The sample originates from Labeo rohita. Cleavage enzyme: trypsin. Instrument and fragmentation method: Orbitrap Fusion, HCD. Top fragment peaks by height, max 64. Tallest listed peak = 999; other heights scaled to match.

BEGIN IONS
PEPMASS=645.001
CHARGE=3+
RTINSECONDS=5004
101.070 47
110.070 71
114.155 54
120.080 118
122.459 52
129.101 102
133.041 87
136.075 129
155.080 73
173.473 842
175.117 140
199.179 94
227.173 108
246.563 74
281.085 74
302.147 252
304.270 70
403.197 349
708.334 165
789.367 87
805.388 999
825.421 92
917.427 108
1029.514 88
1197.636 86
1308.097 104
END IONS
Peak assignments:
| m/z | ion |
|---|---|
| 101.070 | immonium Q |
| 120.080 | immonium F |
| 133.041 | immonium C(cam) |
| 155.080 | internal PG |
| 175.117 | y1 |
| 199.179 | a2 |
| 227.173 | b2 |
| 403.197 | y8++ |
| 708.334 | y7 |
| 805.388 | y8 |
| 1029.514 | b9 |
Top candidate: LLEETGIC[Carbamidomethyl]LVPGSGFGQR 90%
Modifications: carbamidomethylation on C8
Molecular formula: C84H137N23O27S
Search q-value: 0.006
Residues whose order the peaks leave open: E3-L9, G12-Q17